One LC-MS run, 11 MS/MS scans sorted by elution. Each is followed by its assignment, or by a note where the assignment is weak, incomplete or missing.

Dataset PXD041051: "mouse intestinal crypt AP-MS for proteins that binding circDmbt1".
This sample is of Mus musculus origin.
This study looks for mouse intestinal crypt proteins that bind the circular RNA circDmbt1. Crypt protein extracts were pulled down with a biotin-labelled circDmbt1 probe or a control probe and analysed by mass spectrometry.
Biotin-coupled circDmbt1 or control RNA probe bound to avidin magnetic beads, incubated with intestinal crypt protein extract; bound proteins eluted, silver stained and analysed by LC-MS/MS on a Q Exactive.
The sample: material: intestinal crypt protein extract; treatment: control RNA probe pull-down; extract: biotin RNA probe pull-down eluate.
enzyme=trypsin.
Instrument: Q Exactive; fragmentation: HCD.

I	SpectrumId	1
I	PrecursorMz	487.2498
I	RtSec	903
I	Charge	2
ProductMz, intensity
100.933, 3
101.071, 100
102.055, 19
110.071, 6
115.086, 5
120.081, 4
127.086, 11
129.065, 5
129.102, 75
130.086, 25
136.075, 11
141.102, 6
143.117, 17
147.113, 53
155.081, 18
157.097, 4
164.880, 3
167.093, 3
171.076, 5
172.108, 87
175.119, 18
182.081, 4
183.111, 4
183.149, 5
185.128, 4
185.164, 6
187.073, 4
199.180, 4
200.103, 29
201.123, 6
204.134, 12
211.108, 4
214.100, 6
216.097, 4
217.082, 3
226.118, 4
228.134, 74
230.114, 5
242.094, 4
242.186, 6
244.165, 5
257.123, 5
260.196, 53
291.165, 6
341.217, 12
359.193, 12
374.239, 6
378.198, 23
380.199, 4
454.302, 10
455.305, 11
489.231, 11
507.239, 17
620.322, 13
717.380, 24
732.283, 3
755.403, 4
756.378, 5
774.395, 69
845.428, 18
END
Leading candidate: [Carbamidomethyl]-AAGPLESSGK
Match confidence: 0.85
Other contenders: other 0.15
Modifications: carbamidomethylation on the N-terminus
Precursor error: -2.6 ppm
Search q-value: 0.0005
Source protein: Ribosome-binding protein 1 (Rrbp1, Q99PL5)
Position in protein: 1529-1538
Protein's organism: Mus musculus
Order not shown by the fragments: none
Explained peaks:
101.07  a1
172.11  a2
129.10  y1-H2O
774.40  y8
147.11  y1
200.10  b2
130.09  y1-NH3
717.38  y7
378.20  y4
102.06  E immonium
845.43  y9
155.08  int(GP)
507.24  y5
620.32  y6
359.19  y7(2+)
204.13  y2
489.23  y5-H2O
127.09  int(GP-CO)
291.17  y3
756.38  y8-H2O
129.07  b1
257.12  b3
226.12  int(AGP)
217.08  int(ES)

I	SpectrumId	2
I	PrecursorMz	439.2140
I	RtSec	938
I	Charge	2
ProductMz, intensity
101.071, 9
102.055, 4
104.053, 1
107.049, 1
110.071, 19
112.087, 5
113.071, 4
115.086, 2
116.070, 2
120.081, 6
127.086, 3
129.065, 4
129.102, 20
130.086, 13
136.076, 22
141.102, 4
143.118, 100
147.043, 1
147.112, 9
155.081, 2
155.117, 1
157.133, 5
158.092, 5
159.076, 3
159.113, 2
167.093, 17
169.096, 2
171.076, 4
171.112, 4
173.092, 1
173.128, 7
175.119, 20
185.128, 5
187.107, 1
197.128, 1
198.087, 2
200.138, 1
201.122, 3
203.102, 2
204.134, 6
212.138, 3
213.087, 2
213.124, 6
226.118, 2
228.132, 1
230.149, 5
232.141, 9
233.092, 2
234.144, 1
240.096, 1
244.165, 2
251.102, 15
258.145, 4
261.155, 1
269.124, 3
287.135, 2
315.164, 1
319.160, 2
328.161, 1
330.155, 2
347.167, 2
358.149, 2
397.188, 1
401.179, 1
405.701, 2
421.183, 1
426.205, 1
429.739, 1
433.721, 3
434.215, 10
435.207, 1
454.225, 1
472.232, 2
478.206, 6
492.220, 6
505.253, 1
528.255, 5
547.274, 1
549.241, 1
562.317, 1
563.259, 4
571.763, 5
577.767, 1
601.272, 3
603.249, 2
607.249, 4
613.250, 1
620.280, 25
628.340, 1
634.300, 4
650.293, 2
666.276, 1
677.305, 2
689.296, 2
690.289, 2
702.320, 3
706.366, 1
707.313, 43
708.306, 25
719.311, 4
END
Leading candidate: [Carbamidomethyl]-ISGAGMER
Match confidence: 0.85
Other contenders: other 0.15
Modifications: carbamidomethylation on the N-terminus
Precursor error: +1.2 ppm
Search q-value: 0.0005
Source protein: Heterogeneous nuclear ribonucleoprotein M (Hnrnpm, Q9D0E1)
Position in protein: 410-417
Protein's organism: Mus musculus
Order not shown by the fragments: G5-E7
Explained peaks:
143.12  a1
707.31  y7
620.28  y6
175.12  y1
492.22  y4
158.09  y1-NH3
112.09  R-NH3 immonium
230.15  a2
171.11  b1
102.06  E immonium
258.15  b2
563.26  y5
689.30  y7-H2O
287.14  y2-NH3
690.29  y7-NH3
603.25  y6-NH3
104.05  M immonium
315.16  b3

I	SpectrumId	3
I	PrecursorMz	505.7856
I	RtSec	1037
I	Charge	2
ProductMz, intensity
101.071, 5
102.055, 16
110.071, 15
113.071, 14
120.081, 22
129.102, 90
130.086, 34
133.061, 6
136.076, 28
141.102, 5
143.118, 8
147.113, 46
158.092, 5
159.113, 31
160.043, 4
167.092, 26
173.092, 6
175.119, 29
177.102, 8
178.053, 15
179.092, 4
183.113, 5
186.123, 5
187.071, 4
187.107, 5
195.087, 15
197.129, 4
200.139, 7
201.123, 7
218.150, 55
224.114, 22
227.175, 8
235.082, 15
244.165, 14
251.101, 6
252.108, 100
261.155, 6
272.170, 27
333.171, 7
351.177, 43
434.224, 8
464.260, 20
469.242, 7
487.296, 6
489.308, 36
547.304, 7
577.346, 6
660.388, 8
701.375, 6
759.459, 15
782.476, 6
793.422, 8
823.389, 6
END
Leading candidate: [Carbamidomethyl]-GHVILTDAK
Match confidence: 0.45
Other contenders: GH[Carbamidomethyl]VILTDAK 0.25; other 0.30
Same sequence; the site is what is uncertain.
Explained peaks (best match):
252.11  b2
129.10  y1-H2O
218.15  y2
147.11  y1
351.18  b3
130.09  y1-NH3
224.11  a2
464.26  b4
110.07  H immonium
759.46  y7
434.22  y4
227.18  int(IL)
660.39  y6
793.42  b7
201.12  y2-NH3
547.30  y5
200.14  y2-H2O
577.35  b5
187.07  int(DA)

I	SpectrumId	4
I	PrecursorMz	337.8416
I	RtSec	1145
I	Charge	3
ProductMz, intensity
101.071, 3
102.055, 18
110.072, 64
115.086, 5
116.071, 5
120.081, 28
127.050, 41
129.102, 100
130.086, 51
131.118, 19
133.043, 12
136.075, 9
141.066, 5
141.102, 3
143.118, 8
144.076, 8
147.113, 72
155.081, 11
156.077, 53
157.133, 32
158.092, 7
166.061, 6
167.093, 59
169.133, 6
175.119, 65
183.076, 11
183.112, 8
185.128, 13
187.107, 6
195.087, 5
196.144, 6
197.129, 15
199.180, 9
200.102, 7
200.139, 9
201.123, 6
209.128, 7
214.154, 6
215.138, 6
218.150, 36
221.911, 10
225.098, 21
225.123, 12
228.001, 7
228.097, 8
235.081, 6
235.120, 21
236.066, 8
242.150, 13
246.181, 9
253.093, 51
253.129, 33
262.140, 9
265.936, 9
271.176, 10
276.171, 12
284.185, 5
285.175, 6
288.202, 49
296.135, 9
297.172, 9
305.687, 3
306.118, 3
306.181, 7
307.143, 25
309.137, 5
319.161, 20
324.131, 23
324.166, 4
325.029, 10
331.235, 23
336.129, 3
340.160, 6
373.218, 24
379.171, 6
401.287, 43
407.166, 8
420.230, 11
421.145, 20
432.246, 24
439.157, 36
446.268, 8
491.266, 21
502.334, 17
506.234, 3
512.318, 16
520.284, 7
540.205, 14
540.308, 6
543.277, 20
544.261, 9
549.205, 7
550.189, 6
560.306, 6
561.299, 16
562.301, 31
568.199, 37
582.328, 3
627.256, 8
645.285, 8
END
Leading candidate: [Carbamidomethyl]-HEDELLAK
Match confidence: 0.50
Other contenders: H[Carbamidomethyl]EDELLAK 0.35; other 0.15
Same sequence; the site is what is uncertain.
Source protein: Myosin-9 (Myh9, Q8VDD5)
Position in protein: 843-850
Protein's organism: Mus musculus
Explained peaks (best match):
129.10  y1-H2O
147.11  y1
110.07  H immonium
167.09  a1
130.09  y1-NH3
568.20  b4
439.16  b3
218.15  y2
331.24  y3
324.13  b2
421.15  b3-H2O
102.06  E immonium
540.21  a4
200.14  y2-H2O
296.14  a2
201.12  y2-NH3
550.19  b4-H2O
195.09  b1
306.12  b2-H2O

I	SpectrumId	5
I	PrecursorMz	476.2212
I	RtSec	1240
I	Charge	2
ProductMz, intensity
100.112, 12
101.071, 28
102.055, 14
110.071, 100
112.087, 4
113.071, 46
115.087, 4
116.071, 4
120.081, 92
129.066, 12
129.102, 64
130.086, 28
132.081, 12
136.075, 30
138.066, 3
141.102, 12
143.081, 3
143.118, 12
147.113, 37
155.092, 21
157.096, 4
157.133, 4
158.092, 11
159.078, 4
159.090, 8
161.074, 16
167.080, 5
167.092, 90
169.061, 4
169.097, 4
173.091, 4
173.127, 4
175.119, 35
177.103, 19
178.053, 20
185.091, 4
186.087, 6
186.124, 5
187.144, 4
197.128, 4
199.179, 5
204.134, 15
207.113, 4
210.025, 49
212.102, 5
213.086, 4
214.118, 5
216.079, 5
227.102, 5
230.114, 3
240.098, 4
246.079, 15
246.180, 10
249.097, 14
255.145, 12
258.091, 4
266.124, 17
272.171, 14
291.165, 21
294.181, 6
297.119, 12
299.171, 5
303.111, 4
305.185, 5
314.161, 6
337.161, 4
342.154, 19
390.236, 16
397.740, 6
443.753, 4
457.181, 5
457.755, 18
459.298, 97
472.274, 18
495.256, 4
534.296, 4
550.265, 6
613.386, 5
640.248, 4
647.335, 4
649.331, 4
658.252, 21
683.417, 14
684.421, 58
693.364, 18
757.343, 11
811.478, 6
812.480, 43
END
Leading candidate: H[Carbamidomethyl]FDSNFK
Match confidence: 0.45
Other contenders: [Carbamidomethyl]-HFDSNFK 0.15; other 0.40
Same sequence; the site is what is uncertain.
Explained peaks (best match):
110.07  H immonium
120.08  F immonium
167.09  a1
129.10  y1-H2O
147.11  y1
130.09  y1-NH3
658.25  b5
342.15  b2
757.34  y6
294.18  y2
314.16  a2
457.18  b3
640.25  b5-H2O
495.26  y4

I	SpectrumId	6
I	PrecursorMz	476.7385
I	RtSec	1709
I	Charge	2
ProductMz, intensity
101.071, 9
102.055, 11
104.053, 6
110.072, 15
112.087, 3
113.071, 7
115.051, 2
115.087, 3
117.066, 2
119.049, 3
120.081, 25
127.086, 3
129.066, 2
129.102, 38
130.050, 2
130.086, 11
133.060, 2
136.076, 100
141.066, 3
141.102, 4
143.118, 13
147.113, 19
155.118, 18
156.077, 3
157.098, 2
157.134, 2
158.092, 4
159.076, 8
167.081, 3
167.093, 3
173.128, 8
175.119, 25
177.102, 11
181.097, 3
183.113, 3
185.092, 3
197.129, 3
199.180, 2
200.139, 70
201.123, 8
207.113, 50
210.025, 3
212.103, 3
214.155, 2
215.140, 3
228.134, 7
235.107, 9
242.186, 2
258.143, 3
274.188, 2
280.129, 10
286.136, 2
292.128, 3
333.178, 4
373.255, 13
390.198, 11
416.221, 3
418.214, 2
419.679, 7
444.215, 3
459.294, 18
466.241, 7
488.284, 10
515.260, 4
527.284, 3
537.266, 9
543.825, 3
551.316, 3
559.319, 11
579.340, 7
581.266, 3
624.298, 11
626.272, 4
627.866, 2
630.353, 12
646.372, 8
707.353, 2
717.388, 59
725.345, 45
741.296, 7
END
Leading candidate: [Carbamidomethyl]-GITSFGGEK
Match confidence: 0.85
Other contenders: other 0.15
Modifications: carbamidomethylation on the N-terminus
Precursor error: -3.9 ppm
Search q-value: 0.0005
Source protein: Granzyme A (Gzma, P11032)
Position in protein: 223-231
Protein's organism: Mus musculus
Order not shown by the fragments: G7-E8
Explained peaks:
200.14  a2
725.35  y7
129.10  y1-H2O
120.08  F immonium
147.11  y1
102.06  E immonium
130.09  y1-NH3
390.20  y4
624.30  y6
537.27  y5
228.13  b2
333.18  y3
258.14  y2-H2O
292.13  int(SFG)
115.05  b1

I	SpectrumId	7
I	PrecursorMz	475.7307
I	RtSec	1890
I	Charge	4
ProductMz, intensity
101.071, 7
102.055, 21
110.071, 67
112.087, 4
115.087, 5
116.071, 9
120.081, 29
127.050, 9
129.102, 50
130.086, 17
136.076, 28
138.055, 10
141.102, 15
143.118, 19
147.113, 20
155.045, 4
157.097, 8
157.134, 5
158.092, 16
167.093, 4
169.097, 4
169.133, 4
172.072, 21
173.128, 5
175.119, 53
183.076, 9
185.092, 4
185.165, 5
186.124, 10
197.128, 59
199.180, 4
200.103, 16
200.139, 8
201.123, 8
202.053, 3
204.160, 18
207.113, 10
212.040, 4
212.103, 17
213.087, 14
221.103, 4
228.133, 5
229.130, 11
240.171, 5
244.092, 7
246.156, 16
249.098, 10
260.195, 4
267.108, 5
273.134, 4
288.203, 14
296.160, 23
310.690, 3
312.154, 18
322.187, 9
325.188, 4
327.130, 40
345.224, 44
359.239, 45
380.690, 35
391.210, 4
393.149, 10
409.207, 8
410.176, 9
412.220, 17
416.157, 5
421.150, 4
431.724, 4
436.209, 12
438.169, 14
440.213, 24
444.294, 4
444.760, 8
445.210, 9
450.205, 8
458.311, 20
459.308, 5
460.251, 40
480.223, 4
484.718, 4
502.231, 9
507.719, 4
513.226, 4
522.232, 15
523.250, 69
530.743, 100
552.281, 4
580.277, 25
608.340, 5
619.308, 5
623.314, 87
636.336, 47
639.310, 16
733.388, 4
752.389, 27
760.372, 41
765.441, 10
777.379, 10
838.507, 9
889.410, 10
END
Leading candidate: [Carbamidomethyl]-IMDPNIVGNEHYDVAR
Match confidence: 0.70
Other contenders: other 0.30
Explained peaks:
530.74  y9(2+)
623.31  y5
110.07  H immonium
175.12  y1
345.22  y3
760.37  y6
327.13  int(DPN)
460.25  y4
380.69  y6(2+)
136.08  Y immonium
580.28  y10(2+)
440.21  int(DPNI)
102.06  E immonium
143.12  a1
246.16  y2
158.09  y1-NH3
522.23  y9-NH3(2+)
438.17  int(GNEH)
436.21  y7-H2O(2+)
229.13  y2-NH3
889.41  y7
502.23  y8(2+)
445.21  y7(2+)
416.16  int(HYD)
325.19  int(PNI)
112.09  R-NH3 immonium

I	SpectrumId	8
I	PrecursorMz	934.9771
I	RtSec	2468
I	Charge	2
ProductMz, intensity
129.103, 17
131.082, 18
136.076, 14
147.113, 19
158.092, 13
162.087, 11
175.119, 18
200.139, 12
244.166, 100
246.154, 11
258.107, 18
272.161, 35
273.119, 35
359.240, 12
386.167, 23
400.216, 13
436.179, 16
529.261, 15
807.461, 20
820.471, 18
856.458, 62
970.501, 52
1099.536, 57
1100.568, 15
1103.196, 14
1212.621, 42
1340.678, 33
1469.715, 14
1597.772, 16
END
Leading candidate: [Carbamidomethyl]-TLQEQLENGPNTQLAR
Match confidence: 0.50
Other contenders: other 0.50
Explained peaks:
244.17  a2
856.46  y8
1099.54  y10
970.50  y9
1212.62  y11
272.16  b2
1340.68  y12
386.17  int(QEQ)
258.11  int(QE)
175.12  y1
131.08  a1
1597.77  y14
529.26  b4
1469.72  y13
158.09  y1-NH3
400.22  b3
359.24  y3
246.15  y2

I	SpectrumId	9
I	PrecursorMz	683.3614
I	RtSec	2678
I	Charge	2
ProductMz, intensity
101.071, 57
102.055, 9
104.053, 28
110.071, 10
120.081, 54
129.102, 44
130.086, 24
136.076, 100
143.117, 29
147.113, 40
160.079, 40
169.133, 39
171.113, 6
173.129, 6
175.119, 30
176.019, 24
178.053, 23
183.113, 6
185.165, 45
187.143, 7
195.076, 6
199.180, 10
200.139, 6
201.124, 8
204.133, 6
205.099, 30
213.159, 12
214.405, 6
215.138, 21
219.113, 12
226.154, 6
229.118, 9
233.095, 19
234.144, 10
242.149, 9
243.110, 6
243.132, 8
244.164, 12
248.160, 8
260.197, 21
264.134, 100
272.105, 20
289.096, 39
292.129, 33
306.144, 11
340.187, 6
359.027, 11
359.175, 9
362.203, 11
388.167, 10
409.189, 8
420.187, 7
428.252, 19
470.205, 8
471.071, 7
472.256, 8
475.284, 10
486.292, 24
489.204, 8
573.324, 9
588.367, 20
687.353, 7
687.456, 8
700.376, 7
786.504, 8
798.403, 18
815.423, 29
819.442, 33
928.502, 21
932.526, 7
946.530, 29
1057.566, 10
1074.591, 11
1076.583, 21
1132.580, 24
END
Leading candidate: [Carbamidomethyl]-AYQC[Carbamidomethyl]VVLLQSK
Match confidence: 0.70
Other contenders: other 0.30
Explained peaks:
136.08  Y immonium
264.13  a2
101.07  a1
129.10  y1-H2O
147.11  y1
292.13  b2
946.53  y8
1132.58  b9
130.09  y1-NH3
588.37  y5
1074.59  y9
362.20  y3
234.14  y2
475.28  y4
1057.57  y9-NH3
359.18  int(C[Carbamidomethyl]VV)
786.50  y7
472.26  int(C[Carbamidomethyl]VVL)
420.19  b3

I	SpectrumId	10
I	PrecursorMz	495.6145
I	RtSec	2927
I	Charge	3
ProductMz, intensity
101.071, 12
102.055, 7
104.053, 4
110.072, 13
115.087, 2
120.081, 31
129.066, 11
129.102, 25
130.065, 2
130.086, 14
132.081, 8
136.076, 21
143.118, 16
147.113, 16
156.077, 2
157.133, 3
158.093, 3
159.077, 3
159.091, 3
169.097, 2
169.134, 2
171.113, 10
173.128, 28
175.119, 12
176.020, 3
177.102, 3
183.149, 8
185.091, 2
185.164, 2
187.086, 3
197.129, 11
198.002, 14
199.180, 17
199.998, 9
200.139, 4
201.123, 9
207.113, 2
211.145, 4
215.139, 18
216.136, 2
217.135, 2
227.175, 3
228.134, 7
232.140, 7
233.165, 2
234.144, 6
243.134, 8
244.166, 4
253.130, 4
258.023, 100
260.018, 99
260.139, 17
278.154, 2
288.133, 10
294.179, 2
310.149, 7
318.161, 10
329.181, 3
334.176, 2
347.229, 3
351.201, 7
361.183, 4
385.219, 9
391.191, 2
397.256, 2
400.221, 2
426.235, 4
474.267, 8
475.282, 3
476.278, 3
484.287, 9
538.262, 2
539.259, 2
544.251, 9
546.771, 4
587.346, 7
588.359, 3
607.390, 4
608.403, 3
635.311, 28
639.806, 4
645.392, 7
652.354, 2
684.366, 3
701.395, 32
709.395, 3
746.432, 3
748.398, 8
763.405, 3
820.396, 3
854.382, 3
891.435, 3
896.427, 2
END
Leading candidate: TVQPLAETGLQLSK
Match confidence: 0.90
Modifications: none
Precursor error: -2.0 ppm
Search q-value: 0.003
Source protein: Acyl-CoA dehydrogenase family member 11 (Acad11, Q80XL6)
Position in protein: 342-355
Protein's organism: Mus musculus
Specificity: one end was not made by the enzyme
Order not shown by the fragments: T1-V2, L5-E7, G9-L10
Explained peaks:
173.13  a2
129.10  y1-H2O
147.11  y1
130.09  y1-NH3
101.07  Q immonium
201.12  b2
102.06  E immonium
645.39  y6
234.14  y2
426.24  b4
475.28  y4
329.18  b3
347.23  y3
746.43  y7
216.14  y2-H2O

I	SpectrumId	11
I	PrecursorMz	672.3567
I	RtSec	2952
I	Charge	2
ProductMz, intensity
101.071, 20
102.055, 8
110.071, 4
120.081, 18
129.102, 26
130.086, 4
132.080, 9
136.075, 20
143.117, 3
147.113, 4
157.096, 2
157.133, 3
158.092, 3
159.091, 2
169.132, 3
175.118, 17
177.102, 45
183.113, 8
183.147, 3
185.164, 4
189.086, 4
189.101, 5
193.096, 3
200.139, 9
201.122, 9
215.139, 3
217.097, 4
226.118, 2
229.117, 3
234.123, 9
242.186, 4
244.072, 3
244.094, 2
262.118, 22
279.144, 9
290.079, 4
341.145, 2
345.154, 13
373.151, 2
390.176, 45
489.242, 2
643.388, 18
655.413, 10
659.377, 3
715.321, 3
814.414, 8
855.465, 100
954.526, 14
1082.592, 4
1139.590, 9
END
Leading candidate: [Carbamidomethyl]-FGQVPDQLGGLR
Match confidence: 0.35
Other contenders: other 0.65
Explained peaks:
855.47  y8
177.10  a1
390.18  b3
262.12  b2
101.07  Q immonium
120.08  F immonium
643.39  y6
175.12  y1
954.53  y9
234.12  a2
1082.59  y10
158.09  y1-NH3
341.15  int(PDQ)
489.24  b4
244.09  int(DQ)
373.15  b3-NH3